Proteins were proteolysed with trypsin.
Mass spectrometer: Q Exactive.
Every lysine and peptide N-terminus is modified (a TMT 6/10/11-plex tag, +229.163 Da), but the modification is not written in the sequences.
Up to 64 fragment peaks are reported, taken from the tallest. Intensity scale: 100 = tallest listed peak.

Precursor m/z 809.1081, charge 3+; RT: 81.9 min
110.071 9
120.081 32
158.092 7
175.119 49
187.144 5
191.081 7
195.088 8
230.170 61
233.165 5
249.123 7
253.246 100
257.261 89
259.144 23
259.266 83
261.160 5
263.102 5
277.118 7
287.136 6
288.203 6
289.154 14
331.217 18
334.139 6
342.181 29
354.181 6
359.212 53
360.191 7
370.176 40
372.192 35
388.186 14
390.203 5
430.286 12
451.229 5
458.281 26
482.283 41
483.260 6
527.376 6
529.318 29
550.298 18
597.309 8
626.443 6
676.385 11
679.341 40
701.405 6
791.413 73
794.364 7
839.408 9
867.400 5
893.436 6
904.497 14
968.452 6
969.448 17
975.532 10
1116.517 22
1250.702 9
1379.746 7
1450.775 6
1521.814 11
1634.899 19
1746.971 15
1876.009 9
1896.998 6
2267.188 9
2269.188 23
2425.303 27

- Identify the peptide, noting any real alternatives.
  EVAFDIAAEKVDEVFER
Confidence in the match: 0.99

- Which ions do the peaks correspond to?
  F immonium	120.081
y1-NH3	158.092
y1	175.119
tag ion	230.170
y2-NH3	287.136
a1	331.217
AFD internal	334.139
b1	359.212
a2	430.286
y3	451.229
b2	458.281
b3	529.318
y4	550.298
b4	676.385
y5	679.341
EKVD internal	701.405
b5	791.413
y6	794.364
y7	893.436
b6	904.497
b7	975.532
y8	1250.702
y9	1379.746
y10	1450.775
y11	1521.814
y12	1634.899
b12	1746.971
b13	1876.009
y14	1896.998
parent	2425.303

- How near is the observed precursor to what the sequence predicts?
  The m/z calculates to 809.1054, so the error is +3.4 ppm.

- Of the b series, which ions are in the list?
  b1, b2, b3, b4, b5, b6, b7, b12 and b13.

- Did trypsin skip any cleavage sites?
  1 in total, after K10.

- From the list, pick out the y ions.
  y1, y3, y4, y5, y6, y7, y8, y9, y10, y11, y12 and y14.